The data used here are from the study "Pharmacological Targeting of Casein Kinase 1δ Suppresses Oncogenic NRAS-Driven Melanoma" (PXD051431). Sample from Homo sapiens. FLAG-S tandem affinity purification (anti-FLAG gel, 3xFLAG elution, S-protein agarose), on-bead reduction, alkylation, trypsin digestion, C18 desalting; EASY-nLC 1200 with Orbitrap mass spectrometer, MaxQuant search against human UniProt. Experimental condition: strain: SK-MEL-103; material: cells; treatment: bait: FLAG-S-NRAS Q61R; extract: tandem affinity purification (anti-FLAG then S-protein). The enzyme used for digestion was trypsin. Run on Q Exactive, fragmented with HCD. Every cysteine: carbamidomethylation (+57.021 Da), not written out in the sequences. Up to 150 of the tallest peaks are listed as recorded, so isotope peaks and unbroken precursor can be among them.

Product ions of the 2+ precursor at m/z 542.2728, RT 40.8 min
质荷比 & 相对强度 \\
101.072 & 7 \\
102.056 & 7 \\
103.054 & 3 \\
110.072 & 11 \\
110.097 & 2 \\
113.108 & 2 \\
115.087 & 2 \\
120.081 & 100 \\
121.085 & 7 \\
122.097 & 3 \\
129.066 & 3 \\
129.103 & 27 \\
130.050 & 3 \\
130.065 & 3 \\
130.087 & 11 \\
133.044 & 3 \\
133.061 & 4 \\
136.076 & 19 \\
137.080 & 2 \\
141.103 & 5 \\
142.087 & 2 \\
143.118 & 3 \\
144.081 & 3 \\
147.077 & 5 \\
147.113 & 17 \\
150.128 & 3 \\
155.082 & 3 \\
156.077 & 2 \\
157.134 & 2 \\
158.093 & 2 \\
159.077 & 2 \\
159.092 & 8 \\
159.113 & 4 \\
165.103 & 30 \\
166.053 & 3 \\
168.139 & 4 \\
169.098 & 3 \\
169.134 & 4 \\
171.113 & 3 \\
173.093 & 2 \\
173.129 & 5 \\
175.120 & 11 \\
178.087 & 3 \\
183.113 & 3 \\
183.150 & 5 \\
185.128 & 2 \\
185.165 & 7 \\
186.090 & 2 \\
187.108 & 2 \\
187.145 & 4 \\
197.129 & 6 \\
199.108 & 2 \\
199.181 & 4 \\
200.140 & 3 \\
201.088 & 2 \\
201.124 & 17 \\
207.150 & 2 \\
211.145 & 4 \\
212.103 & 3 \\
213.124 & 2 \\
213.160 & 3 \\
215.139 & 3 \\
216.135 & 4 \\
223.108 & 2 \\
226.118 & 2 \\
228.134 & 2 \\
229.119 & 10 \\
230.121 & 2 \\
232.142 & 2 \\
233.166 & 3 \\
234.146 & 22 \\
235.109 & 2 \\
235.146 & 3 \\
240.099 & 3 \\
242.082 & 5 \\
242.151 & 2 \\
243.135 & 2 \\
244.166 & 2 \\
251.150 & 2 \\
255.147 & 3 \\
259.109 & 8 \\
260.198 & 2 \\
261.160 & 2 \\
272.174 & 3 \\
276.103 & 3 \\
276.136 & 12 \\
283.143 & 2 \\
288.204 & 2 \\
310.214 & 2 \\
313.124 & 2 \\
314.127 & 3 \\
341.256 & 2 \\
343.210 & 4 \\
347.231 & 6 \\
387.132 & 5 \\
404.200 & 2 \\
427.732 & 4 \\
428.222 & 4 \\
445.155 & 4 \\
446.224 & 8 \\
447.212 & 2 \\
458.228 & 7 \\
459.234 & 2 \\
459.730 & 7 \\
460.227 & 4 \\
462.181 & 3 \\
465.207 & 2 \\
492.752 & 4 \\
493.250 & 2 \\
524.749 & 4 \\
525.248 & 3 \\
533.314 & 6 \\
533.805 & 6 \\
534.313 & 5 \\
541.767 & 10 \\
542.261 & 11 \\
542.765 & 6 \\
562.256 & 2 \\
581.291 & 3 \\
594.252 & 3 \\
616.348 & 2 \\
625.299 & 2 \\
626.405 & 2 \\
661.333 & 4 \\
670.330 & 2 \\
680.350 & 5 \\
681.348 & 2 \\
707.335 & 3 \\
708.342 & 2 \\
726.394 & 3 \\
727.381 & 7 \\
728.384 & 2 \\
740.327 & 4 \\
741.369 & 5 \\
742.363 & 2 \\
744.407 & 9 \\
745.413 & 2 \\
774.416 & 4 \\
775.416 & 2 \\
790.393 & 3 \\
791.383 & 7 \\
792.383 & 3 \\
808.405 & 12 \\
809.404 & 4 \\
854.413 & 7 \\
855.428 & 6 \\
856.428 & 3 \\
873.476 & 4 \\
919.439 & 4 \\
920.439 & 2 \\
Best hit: FQQM(ox)WISK
ID confidence: near certain, 99%
Theoretical neutral mass: 1082.5219 Da; Precursor error: +8.4 ppm; Matched intensity: 39%; Bonds covered: 6 of 7; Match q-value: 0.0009; Measured neutral mass: 1082.531 Da; Termini: one end was not made by the enzyme
Identified fragments:
120.081  immonium F
129.103  y_1-H2O
234.146  y_2
147.113  y_1
808.405  y_6
276.136  b_2
130.087  y_1-NH3
744.407  y_6-CH4SO
159.092  immonium W
259.109  b_2-NH3
459.730  y_7-H2O^2
101.072  immonium Q
121.085  immonium F+i
791.383  y_6-NH3
347.231  y_3
533.314  y_4
680.350  y_5
809.404  y_6+i
216.135  y_2-H2O
460.227  y_7-H2O^2+i
919.439  y_7-NH3
790.393  y_6-H2O
792.383  y_6-NH3+i
462.181  int QM(ox)W
616.348  y_5-CH4SO
745.413  y_6-CH4SO+i
681.348  y_5+i
920.439  y_7-NH3+i